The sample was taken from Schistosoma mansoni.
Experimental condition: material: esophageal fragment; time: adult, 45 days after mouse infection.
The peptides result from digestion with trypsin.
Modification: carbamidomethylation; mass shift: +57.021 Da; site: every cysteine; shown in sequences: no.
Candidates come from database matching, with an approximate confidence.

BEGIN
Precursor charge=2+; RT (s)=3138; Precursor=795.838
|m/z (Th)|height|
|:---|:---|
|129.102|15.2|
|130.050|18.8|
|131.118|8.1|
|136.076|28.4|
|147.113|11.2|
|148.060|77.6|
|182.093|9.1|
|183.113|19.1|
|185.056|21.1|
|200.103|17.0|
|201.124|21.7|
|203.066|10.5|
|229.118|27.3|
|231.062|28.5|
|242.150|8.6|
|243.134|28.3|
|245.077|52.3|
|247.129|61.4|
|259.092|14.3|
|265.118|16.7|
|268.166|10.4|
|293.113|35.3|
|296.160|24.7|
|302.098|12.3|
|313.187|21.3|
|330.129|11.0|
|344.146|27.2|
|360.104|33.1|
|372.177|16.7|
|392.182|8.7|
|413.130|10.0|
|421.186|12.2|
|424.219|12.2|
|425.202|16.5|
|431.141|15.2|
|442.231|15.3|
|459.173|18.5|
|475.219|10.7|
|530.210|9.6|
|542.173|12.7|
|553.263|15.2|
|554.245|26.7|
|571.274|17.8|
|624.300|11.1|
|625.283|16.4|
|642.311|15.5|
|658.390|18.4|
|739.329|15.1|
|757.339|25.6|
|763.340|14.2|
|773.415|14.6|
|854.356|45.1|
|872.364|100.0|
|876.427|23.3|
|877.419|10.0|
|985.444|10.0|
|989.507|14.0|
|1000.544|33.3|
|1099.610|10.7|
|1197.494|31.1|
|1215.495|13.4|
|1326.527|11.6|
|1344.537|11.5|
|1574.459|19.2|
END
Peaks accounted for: y1 = 148.060; y2 = 247.129; b2 = 200.103; b3 = 313.187; b4 = 442.231; b5 = 571.274; b6 = 642.311; b7 = 757.339; b8 = 872.364; b9 = 985.444; b11 = 1215.495; b12 = 1344.537; y1-H2O = 130.050; y2-H2O = 229.118; b2-H2O = 182.093; b3-NH3 = 296.160; b4-H2O = 424.219; b4-NH3 = 425.202; b5-H2O = 553.263; b5-NH3 = 554.245; b6-H2O = 624.300; b6-NH3 = 625.283; b7-H2O = 739.329; b8-H2O = 854.356; b11-H2O = 1197.494; b12-H2O = 1326.527; internal DD-CO = 203.066; internal DD = 231.062; internal LE = 243.134; internal DE = 245.077; internal EE = 259.092; internal ADD = 302.098; internal EEA = 330.129; internal DDL = 344.146; internal DDE = 360.104; internal LEE = 372.177; internal EADD = 431.141; internal DDLD = 459.173
Candidate: QALEEADDLDDEVE (confidence 0.99)
Modifications: none | Chemical formula: C64H99N15O32 | Monoisotopic mass: 1589.6581 Da | Share of listed intensity explained: 69% | Backbone bonds with an ion: 11 of 13 | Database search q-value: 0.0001 | From protein: Proteasome subunit alpha type-3 (G4VHX9) | Location: 241-254